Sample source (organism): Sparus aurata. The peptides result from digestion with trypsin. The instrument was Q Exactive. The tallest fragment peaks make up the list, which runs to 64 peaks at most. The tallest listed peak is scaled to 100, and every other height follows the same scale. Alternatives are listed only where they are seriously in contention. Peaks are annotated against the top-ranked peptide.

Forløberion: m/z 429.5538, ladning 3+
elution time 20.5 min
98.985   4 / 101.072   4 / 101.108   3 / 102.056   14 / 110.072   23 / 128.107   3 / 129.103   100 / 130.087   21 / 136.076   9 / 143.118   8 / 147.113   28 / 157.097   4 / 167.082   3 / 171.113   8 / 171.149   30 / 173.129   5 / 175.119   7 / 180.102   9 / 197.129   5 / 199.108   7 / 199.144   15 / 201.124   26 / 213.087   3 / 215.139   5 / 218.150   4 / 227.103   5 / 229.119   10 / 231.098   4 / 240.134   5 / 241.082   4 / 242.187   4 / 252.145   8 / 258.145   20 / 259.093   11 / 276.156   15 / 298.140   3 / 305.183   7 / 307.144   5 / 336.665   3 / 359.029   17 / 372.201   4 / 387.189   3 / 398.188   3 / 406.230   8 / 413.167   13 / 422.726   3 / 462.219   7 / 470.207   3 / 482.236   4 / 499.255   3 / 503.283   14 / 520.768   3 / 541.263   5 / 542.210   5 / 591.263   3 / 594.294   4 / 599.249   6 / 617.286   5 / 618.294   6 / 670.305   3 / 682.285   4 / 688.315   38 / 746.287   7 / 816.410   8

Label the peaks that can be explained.
147.11 [y1], 276.16 [y2], 462.22 [y4], 591.26 [y5], 688.32 [y6], 816.41 [y7], 594.29 [y10²⁺], 229.12 [b2], 129.10 [y1-H2O], 130.09 [y1-NH3], 258.15 [y2-H2O], 670.31 [y6-H2O], 520.77 [y9-H2O²⁺], 201.12 [a2], 298.14 [internal-PEA], 413.17 [internal-PEAD], 542.21 [internal-PEADE], 101.11 [immonium K], 102.06 [immonium E]

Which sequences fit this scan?
VEEIKPEADEK [0.99]

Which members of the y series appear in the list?
y1, y2, y4, y5, y6, y7 and y10.

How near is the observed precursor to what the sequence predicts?
Theoretical m/z 429.5540; mass error -0.5 ppm.

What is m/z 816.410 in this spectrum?
Identity of m/z 816.410: y7 - the last 7 residues (KPEADEK), charge 1+.